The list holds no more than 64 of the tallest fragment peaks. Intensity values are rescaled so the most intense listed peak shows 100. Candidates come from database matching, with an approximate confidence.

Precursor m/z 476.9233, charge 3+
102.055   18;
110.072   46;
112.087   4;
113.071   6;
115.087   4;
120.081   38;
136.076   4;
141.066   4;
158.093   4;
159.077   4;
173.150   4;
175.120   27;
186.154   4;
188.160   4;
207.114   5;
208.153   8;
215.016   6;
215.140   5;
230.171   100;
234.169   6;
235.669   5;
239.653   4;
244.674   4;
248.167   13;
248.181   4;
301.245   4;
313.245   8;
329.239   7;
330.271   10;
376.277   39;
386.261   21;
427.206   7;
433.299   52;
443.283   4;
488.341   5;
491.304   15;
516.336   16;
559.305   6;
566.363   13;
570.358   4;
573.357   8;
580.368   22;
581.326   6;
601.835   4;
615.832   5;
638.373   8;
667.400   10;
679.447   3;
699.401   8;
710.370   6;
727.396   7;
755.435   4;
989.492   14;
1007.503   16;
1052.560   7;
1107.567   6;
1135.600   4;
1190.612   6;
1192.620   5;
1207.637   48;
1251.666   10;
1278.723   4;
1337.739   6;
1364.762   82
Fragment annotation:
  102.055 immonium E
  112.087 immonium R-NH3
  120.081 immonium F
  230.171 cleaved tag
  376.277 y1
  491.304 y2
  638.373 y3
  727.396 b4-CH4SO
  989.492 b6-CH4SO
  1052.560 y6
Proposed peptides:
  [TMT6plex]-M[Oxidation]REEFDK[TMT6plex] - 90%
Monoisotopic mass: 1427.7484 Da | Precursor mass error: -0.3 ppm | Matched intensity: 30% | Bonds covered: 4 of 6 | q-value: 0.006 | Neutral mass: 1427.748 Da

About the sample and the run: Material from Homo sapiens was analysed. Conditions of this sample: strain: iPSC line with NKX2-1 GFP and SFTPC tdTomato reporters; material: iPSC-derived alveolar epithelial type 2 cells; genotype: doxycycline-inducible KRAS G12D in AAVS1; extract: whole proteome; tmt mix: doxycycline vs vehicle. Cleavage enzyme: trypsin. The data come from Q Exactive HF-X. Multiply charged fragments may be listed at their singly charged m/z, since the data were charge-deconvoluted.